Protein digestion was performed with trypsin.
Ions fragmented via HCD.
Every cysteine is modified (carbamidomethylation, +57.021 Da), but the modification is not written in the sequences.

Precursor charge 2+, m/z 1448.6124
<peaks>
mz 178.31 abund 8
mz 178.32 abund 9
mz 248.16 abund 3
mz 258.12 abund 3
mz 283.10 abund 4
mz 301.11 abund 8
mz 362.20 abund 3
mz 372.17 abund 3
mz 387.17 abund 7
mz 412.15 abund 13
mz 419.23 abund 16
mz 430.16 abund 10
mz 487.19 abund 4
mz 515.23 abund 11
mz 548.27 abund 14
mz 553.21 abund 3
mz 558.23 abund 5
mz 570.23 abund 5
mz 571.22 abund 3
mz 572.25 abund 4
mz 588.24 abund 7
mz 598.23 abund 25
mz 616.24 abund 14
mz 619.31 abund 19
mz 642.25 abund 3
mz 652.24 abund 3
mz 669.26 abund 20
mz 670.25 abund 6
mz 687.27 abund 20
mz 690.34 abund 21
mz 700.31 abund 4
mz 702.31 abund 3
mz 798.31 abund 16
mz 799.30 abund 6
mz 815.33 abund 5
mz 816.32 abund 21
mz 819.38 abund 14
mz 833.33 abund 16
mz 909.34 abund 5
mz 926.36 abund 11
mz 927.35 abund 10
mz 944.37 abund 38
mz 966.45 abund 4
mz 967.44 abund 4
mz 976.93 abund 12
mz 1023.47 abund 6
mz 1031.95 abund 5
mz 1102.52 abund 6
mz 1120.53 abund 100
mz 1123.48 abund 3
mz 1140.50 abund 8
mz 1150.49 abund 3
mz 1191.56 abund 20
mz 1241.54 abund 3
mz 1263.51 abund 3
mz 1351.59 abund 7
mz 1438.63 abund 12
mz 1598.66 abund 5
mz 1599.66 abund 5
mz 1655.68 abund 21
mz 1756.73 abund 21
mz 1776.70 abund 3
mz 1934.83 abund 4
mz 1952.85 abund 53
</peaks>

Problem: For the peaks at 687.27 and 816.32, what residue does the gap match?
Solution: A difference of 129.05 is observed; it matches glutamate (E), residue mass 129.04.

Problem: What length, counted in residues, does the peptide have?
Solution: 27 residues long.

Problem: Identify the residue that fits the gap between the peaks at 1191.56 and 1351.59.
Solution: The gap amounts to 160.03; the matching residue is cysteine (C) with carbamidomethylation at residue mass 160.03.

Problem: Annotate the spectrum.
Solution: 248.16 -> y(2); 362.20 -> y(3); 419.23 -> y(4); 548.27 -> y(5); 619.31 -> y(6); 690.34 -> y(7); 819.38 -> y(8); 966.45 -> y(9); 1023.47 -> y(10); 1120.53 -> y(11); 1191.56 -> y(12); 1351.59 -> y(13); 1438.63 -> y(14); 1598.66 -> y(15); 1655.68 -> y(16); 1756.73 -> y(17); 1952.85 -> y(19); 976.93 -> y(19)(2+); 430.16 -> b(4); 616.24 -> b(5); 687.27 -> b(6); 816.32 -> b(7); 944.37 -> b(8); 1140.50 -> b(10); 1241.54 -> b(11); 1776.70 -> b(16); 1102.52 -> y(11)-H2O; 1934.83 -> y(19)-H2O; 1031.95 -> y(20)-H2O(2+); 412.15 -> b(4)-H2O; 598.23 -> b(5)-H2O; 669.26 -> b(6)-H2O; 670.25 -> b(6)-NH3; 798.31 -> b(7)-H2O; 926.36 -> b(8)-H2O; 927.35 -> b(8)-NH3; 1123.48 -> b(10)-NH3; 588.24 -> a(5); 258.12 -> internal WA; 301.11 -> internal DGQ; 372.17 -> internal GQW; 387.17 -> internal WAE; 487.19 -> internal DGQW; 515.23 -> internal QWAE; 1599.66 -> y(15) iso1

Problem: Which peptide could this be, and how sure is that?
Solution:
  EDGQWAEQPVTGCSCAPGFEAAEGNTK - secure

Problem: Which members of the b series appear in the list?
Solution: b4, b5, b6, b7, b8, b10, b11 and b16.

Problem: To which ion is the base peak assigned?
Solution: Peak m/z 1120.53 -> y(11): the last 11 residues (PGFEAAEGNTK), charge 1+.

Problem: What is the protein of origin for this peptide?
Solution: Ephrin type-B receptor 4 (EPHB4, P54760), residues 241 to 267.

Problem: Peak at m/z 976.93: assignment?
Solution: Assignment for m/z 976.93: y(19)(2+), i.e. the last 19 residues (PVTGCSCAPGFEAAEGNTK), charge 2+.